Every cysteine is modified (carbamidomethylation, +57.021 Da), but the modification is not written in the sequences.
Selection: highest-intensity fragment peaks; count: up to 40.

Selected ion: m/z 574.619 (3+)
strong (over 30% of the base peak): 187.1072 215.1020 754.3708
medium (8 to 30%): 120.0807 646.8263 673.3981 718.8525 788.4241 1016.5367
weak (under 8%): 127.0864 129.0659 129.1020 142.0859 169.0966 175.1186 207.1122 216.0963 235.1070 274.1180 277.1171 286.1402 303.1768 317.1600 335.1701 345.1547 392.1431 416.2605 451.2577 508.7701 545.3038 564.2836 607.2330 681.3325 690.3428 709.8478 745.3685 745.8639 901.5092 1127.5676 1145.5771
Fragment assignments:
m/z 175.1186: y1 +R
m/z 303.1768: y2 +Q
m/z 416.2605: y3 +I
m/z 545.3038: y4 +E
m/z 673.3981: y5 +K
m/z 788.4241: y6 +D
m/z 901.5092: y7 +I
m/z 451.2577: y7^2+
m/z 1016.5367: y8 +D
m/z 508.7701: y8^2+
m/z 1145.5771: y9 +E
m/z 646.8263: y10^2+ +F
m/z 690.3428: y11^2+ +S
m/z 718.8525: y12^2+ +G
m/z 754.3708: y13^2+ +A
m/z 215.1020: b2 +DV
m/z 286.1402: b3 +A
m/z 1127.5676: y9-H2O
m/z 564.2836: y9-H2O^2+
m/z 681.3325: y11-H2O^2+
m/z 709.8478: y12-H2O^2+
m/z 745.3685: y13-H2O^2+
m/z 745.8639: y13-NH3^2+
m/z 187.1072: a2
m/z 129.0659: int. AG
m/z 207.1122: int. SF-CO
m/z 216.0963: int. AGS
m/z 235.1070: int. SF
m/z 277.1171: int. FE
m/z 392.1431: int. FED
m/z 120.0807: imm. F
Peptide matches:
* DVAGSFEDIDKEIQR, 99%
Modified residues: none | Order not fixed by the main ion series: D1-V2

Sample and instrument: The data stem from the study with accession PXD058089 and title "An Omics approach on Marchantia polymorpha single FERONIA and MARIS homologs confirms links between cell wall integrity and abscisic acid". Sample origin: Marchantia polymorpha. The sample: run type: fraction series; material: thallus with rhizoids; pooled conditions: Tak-1, Tak-2, Mpfer-1, Mpmri-1; extract: strong cation exchange fractionation; fraction: SCX fraction 5. Digestion protease: trypsin. Spectra were recorded on Q Exactive Plus using HCD fragmentation.